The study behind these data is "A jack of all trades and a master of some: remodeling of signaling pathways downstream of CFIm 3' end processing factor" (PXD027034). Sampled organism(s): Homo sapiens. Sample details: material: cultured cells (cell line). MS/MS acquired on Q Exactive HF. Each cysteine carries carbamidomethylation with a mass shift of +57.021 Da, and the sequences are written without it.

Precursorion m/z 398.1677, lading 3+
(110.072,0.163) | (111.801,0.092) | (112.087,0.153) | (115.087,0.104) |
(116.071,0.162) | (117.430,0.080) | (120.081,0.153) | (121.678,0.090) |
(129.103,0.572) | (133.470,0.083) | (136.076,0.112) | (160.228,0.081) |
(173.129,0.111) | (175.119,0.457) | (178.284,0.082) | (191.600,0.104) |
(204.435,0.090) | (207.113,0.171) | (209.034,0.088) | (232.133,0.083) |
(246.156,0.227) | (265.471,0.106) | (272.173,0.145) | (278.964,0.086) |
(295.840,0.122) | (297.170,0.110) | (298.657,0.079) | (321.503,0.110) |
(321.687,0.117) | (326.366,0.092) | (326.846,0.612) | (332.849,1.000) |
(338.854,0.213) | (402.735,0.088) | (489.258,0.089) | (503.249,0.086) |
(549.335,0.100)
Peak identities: nothing assigned
Hits: unassigned
Neutral mass: 1191.481 Da